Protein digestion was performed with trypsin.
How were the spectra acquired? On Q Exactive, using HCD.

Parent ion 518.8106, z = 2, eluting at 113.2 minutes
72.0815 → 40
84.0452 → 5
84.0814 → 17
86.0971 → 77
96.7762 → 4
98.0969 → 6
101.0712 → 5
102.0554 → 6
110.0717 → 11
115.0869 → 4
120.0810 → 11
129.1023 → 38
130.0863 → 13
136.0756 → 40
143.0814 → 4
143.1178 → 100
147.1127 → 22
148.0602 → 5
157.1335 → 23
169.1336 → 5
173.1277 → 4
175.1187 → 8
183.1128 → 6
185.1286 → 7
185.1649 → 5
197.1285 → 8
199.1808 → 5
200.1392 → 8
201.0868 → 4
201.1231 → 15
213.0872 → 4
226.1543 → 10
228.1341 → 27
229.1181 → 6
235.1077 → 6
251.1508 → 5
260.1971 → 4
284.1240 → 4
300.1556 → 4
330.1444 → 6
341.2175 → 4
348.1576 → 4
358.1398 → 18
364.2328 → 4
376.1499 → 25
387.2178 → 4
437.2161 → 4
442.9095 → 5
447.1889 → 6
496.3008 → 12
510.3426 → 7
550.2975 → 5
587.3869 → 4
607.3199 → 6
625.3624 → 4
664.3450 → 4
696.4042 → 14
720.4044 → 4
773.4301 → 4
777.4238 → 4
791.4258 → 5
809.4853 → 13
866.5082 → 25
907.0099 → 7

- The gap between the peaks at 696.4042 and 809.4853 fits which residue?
  Taking the difference yields 113.0811, in agreement with leucine or isoleucine (L/I), residue mass 113.0841.

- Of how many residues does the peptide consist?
  Number of residues: 9.

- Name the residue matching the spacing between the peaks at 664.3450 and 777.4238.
  The spacing of 113.0788 matches leucine or isoleucine (L/I), whose residue mass is 113.0841.

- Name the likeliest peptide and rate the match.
  (+57.02)-LGLADHLIK (confidence 85%)

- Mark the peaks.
  immonium K-NH3 (84.08), immonium L/I (86.10), immonium H (110.07), y(1)-H2O (129.10), y(1)-NH3 (130.09), a(1) (143.12), y(1) (147.11), LA-CO internal (157.13), LA internal (185.13), a(2) (200.14), b(2) (228.13), HL internal (251.15), y(2) (260.20), LAD internal (300.16), b(3) (341.22), HLI internal (364.23), LADH internal (437.22), y(4) (510.34), y(5) (625.36), b(6) (664.35), y(6) (696.40), b(7) (777.42), y(7) (809.49), y(8) (866.51)